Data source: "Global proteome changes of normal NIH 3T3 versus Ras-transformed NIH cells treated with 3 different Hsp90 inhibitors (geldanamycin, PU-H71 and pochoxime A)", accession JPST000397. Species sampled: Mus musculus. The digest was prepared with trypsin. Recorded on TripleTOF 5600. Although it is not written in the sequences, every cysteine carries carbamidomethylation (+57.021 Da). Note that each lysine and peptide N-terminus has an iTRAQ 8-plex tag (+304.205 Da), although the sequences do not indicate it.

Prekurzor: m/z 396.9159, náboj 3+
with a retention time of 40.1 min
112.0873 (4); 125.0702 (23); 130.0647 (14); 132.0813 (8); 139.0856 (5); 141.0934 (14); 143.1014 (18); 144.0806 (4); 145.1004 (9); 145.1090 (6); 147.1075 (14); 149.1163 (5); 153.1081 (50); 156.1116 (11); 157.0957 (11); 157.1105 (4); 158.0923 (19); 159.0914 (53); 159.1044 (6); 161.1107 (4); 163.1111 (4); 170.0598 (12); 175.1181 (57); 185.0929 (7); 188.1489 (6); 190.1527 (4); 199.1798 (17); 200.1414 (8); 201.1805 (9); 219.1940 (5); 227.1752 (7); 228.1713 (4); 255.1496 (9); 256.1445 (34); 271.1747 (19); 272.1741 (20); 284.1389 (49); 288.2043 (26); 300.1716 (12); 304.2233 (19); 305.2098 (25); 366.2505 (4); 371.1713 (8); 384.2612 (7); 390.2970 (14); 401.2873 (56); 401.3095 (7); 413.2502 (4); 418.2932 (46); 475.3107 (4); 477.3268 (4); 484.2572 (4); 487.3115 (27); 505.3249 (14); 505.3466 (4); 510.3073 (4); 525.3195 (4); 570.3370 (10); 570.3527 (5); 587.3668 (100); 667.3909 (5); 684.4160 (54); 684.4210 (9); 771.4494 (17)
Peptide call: ISPWLLR
How sure: high
Not ruled out: nothing close
Elemental formula: C50[13C]7H93N14[15N]O12
Theoretical neutral mass: 1187.7333 Da
Backbone bonds with an ion: 6 of 6
Protein: DNA-directed RNA polymerase II subunit RPB1 (Polr2a, P08775)
Observed mass: 1187.726 Da
Fragment ions:
mz,ion
112.0873,immonium R-NH3
157.0957,int(SP-CO)
158.0923,y1-NH3
159.0914,immonium W
175.1181,y1
185.0929,int(SP)
199.1798,int(LL-CO)
227.1752,int(LL)
256.1445,int(PW-CO)
271.1747,y2-NH3
272.1741,int(WL-CO)
284.1389,int(PW)
288.2043,y2
300.1716,int(WL)
305.2098,intact tag
371.1713,int(SPW)
384.2612,y3-NH3
390.2970,a1
401.2873,y3
418.2932,b1
477.3268,a2
484.2572,int(SPWL)
487.3115,b2-H2O
505.3249,b2
510.3073,int(PWLL)
570.3370,y4-NH3
587.3668,y4
667.3909,y5-NH3
684.4210,y5
771.4494,y6